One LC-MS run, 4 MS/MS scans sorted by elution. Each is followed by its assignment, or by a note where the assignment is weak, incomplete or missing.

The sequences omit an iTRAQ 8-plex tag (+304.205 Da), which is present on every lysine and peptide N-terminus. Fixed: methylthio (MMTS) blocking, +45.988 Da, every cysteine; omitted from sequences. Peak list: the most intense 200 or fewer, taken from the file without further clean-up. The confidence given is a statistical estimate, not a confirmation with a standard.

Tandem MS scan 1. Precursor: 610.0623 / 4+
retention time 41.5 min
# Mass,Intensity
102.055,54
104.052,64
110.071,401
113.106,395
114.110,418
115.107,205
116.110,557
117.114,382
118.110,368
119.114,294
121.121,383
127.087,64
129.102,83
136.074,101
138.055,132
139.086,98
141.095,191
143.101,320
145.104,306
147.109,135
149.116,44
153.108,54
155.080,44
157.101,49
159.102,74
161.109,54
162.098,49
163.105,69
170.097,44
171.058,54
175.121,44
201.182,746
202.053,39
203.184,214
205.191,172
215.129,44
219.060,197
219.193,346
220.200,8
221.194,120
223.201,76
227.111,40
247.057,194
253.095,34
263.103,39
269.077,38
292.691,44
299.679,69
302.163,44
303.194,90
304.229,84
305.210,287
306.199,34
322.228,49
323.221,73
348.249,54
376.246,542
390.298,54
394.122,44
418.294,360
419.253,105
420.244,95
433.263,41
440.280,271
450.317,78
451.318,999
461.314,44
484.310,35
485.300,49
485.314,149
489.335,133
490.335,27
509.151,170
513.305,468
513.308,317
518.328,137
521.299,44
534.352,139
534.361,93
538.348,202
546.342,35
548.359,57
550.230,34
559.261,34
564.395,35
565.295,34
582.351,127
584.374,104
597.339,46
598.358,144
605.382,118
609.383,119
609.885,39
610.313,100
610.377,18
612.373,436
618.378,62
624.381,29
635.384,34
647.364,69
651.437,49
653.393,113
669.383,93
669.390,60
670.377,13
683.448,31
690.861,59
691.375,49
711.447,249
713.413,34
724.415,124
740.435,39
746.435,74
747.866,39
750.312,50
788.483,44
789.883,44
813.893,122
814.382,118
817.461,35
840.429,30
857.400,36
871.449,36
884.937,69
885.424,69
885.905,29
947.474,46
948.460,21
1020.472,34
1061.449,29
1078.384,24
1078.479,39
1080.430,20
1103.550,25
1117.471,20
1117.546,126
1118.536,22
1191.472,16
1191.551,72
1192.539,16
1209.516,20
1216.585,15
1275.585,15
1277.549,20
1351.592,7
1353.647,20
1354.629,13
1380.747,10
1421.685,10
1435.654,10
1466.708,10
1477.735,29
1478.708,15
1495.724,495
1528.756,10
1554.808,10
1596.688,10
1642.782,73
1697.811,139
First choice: LAEQAERYDDMAAAM(+15.99)K (90%); else LAEQAERYDDMASAMK (5%)
The evidence is split between these peptides.
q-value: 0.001
Stretches of unproven order: E6-D9
Peak assignments (best match):
mz,ion
451.318,y_1
116.110,tag reporter
1495.724,b_10
114.110,tag reporter
113.106,tag reporter
121.121,tag reporter
117.114,tag reporter
118.110,tag reporter
418.294,b_1
119.114,tag reporter
305.210,whole tag
115.107,tag reporter
598.358,y_2
534.352,y_2-64
1697.811,b_12
489.335,b_2
813.893,b_11^2
136.074,imm(Y)
746.435,b_4
299.679,y_2^2
884.937,b_13^2
104.052,imm(M)
618.378,b_3
669.390,y_3
690.861,b_9^2
102.055,imm(E)
390.298,a_1
394.122,int YDD
740.435,y_4
817.461,b_5
550.230,int RYDD
1477.735,b_10-18
490.335,b_2 isotope
1478.708,b_10-17

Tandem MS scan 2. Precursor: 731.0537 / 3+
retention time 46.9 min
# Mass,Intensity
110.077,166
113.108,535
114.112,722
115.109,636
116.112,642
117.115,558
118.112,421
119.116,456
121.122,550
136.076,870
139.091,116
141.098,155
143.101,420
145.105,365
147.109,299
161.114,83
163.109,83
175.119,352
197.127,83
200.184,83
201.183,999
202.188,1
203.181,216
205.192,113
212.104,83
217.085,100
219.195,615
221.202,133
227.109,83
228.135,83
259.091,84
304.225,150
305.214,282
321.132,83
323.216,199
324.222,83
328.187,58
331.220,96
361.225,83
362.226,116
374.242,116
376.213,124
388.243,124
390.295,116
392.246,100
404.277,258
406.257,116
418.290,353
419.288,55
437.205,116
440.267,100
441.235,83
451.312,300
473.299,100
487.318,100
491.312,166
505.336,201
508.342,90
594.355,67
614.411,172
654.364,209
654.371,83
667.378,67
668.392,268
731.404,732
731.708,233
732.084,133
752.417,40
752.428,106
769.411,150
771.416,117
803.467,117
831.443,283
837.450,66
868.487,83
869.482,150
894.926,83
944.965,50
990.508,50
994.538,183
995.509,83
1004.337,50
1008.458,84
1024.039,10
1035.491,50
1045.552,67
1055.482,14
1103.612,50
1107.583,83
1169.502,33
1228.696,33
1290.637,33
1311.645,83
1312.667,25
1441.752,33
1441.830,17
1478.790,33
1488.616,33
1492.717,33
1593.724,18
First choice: VSMFVLGTGDEPPPERR (90%)
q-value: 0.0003
Species: Homo sapiens
Stretches of unproven order: M3-F4, L6-E11, P13-E15
Peak assignments:
mz,ion
114.112,tag reporter
116.112,tag reporter
115.109,tag reporter
117.115,tag reporter
121.122,tag reporter
113.108,tag reporter
119.116,tag reporter
118.112,tag reporter
175.119,y_1
305.214,whole tag
404.277,b_1
491.312,b_2
769.411,b_4
376.213,y_6^2
473.299,b_2-18
331.220,y_2
654.371,y_5
868.487,b_5
594.355,a_3
1035.491,y_9-17

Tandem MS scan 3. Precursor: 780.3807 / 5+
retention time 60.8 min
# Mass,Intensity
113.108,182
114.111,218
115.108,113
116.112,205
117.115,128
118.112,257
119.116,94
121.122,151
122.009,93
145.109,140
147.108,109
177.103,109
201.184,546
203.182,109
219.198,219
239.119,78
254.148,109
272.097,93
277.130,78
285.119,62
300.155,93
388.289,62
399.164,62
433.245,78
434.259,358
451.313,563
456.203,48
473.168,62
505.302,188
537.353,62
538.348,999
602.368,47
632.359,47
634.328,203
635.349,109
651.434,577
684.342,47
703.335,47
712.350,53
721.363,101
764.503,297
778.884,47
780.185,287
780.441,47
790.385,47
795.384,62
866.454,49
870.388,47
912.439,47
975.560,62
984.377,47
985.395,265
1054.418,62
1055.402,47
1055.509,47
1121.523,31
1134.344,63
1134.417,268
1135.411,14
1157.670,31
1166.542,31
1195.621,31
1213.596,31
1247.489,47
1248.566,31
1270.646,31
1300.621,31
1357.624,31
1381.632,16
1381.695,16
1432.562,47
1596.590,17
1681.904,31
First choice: EAESCDCLQGFQLTHSLGGGTGSGMGTLLISK (75%); else EAESCDCLQGFQLTHSLGGGTGSGMGTLLLSK (15%)
The I/L forms fit the peaks equally well.
Peak assignments (best match):
mz,ion
538.348,y_2
651.434,y_3
451.313,y_1
434.259,b_1
764.503,y_4
985.395,b_6
118.112,tag reporter
114.111,tag reporter
116.112,tag reporter
634.328,b_3
113.108,tag reporter
121.122,tag reporter
117.115,tag reporter
115.108,tag reporter
721.363,b_4
119.116,tag reporter
1247.489,b_8
1432.562,b_10

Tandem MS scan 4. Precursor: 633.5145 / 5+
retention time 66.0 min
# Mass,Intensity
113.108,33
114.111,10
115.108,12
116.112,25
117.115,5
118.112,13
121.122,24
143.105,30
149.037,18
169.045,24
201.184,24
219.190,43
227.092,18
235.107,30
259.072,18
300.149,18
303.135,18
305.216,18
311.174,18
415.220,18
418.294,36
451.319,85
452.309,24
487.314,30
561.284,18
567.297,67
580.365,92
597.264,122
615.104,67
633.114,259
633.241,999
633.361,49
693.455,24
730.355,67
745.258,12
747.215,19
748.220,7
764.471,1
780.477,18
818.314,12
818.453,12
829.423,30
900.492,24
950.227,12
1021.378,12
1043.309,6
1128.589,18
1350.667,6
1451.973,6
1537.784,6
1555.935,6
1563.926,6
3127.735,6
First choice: LCYVALDFEQEM(+15.99)ATAASSSSLEK (90%)
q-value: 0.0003
Stretches of unproven order: A5-D7, F8-S19
Peak assignments:
mz,ion
580.365,y_2
451.319,y_1
567.297,b_2
730.355,b_3
418.294,b_1
113.108,tag reporter
829.423,b_4
116.112,tag reporter
693.455,y_3
121.122,tag reporter
305.216,whole tag
780.477,y_4
1128.589,b_7
118.112,tag reporter
115.108,tag reporter
114.111,tag reporter
117.115,tag reporter

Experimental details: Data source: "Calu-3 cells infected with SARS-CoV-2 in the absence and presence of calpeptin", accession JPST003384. Derived from Homo sapiens. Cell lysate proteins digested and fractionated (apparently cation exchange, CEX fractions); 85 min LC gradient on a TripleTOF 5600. Sample details: strain: Calu-3; material: cells. Protein digestion was performed with trypsin. Spectra from TripleTOF 5600.